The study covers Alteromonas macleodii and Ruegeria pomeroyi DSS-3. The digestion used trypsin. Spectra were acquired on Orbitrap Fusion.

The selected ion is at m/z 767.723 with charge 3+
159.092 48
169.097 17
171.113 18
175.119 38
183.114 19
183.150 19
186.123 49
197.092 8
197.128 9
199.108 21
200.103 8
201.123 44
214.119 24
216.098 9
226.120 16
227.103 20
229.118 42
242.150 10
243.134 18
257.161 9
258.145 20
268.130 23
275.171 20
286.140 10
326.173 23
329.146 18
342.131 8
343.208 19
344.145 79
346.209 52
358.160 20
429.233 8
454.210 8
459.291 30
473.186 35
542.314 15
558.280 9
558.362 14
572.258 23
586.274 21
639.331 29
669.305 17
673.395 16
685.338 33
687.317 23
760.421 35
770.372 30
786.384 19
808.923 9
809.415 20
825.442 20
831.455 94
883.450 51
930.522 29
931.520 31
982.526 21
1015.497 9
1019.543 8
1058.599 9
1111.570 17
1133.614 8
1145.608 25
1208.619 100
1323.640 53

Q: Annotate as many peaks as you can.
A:
| m/z | ion |
|---|---|
| 275.171 | y2 +QK |
| 346.209 | y3 +A |
| 459.291 | y4 +I |
| 558.362 | y5 +V |
| 673.395 | y6 +D |
| 760.421 | y7 +S |
| 831.455 | y8 +A |
| 930.522 | y9 +V |
| 1058.599 | y10 +Q |
| 1145.608 | y11 +S |
| 808.923 | y15(2+) |
| 229.118 | b2 +LD |
| 344.145 | b3 +D |
| 586.274 | b5 +IE |
| 685.338 | b6 +V |
| 883.450 | b8 +PT |
| 257.161 | y2-H2O |
| 258.145 | y2-NH3 |
| 201.123 | a2 |
| 558.280 | a5 |
| 171.113 | int. VA |
| 197.128 | int. VP |
| 199.108 | int. PT |
| 200.103 | int. AQ |
| 216.098 | int. SQ |
| 243.134 | int. IE |
| 268.130 | int. PTS-H2O |
| 286.140 | int. PTS |
| 326.173 | int. EVP |
| 358.160 | int. DIE |
| 473.186 | int. DDIE |
| 159.092 | immonium W |
| 931.520 | y9 13C |

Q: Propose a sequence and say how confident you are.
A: LDDIEVPTSWSQVASDVIAQK, probability 99%

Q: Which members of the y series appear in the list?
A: y2, y3, y4, y5, y6, y7, y8, y9, y10, y11 and y15.

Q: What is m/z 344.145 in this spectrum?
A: That's b3 at m/z 344.145, in other words the first 3 residues (LDD), charge 1+.

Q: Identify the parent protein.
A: Vitamin B12-dependent ribonucleotide reductase (nrdJ, Q5LRJ1, Ruegeria pomeroyi), residues 38 to 58.